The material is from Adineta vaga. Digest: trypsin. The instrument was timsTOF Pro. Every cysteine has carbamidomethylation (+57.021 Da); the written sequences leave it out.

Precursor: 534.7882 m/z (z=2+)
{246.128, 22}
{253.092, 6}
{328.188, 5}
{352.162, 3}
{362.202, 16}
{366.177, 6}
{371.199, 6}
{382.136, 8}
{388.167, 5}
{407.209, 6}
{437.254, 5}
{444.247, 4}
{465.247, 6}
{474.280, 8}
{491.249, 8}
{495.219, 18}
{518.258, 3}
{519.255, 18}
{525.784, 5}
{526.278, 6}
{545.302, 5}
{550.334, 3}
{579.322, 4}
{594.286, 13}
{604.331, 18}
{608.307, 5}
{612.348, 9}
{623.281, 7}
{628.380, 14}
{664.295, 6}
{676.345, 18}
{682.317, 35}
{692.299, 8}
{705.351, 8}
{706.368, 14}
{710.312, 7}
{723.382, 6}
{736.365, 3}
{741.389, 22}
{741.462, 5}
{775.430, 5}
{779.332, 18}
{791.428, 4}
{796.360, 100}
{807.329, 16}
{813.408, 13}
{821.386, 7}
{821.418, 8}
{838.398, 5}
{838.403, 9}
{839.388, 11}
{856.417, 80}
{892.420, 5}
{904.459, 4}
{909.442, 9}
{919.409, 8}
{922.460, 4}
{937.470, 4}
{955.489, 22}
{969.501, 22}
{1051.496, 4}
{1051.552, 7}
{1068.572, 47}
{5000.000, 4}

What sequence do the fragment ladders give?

Given a precursor m/z of 534.7882 and a charge of 2+, the neutral mass equals 1067.562 Da.

From a start of water plus a proton (19.018), the y ions read from the C-terminal end:
y? 362.202: +343.184 = a stretch that the mass alone does not identify
y? 491.249: +129.047 = E
y? 604.331: +113.082 = L/I
y? 741.389: +137.058 = H
y? 856.417: +115.028 = D
y? 955.489: +99.072 = V
Subtract the last y ion from the whole peptide (MH+): 113.08 = L/I

Beginning at a proton (1.007), read the b ions from the N-terminus:
b? 328.188: +327.181 = a stretch that the mass alone does not identify
b? 465.247: +137.059 = H
b? 821.418: +356.171 = a stretch that the mass alone does not identify
b? 922.460: +101.042 = T
Going from the last b ion to the whole peptide (MH+ minus water): 128.10 = K

Joining the ladders at b 821.418 and y 362.202: 114.04 = N

Assigned peptide LVDHLENTK, theoretical mass 1067.561 Da. The steps do not tell L from I, so the letters chosen there are not shown by the ladders.

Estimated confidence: confident, 99%
Ions assigned: 246.13 (y4²⁺), 328.19 (b3), 352.16 (internal VDH), 362.20 (y3), 366.18 (internal DHL), 371.20 (y6²⁺), 437.25 (a4), 465.25 (b4), 491.25 (y4), 495.22 (internal DHLE), 525.78 (precursor-H2O²⁺), 526.28 (precursor-NH3²⁺), 604.33 (y5), 723.38 (y6-H2O), 741.39 (y6), 821.42 (b7), 838.40 (y7-H2O), 839.39 (y7-NH3), 856.42 (y7), 904.46 (b8-H2O), 922.46 (b8), 937.47 (y8-H2O), 955.49 (y8), 1068.57 (precursor)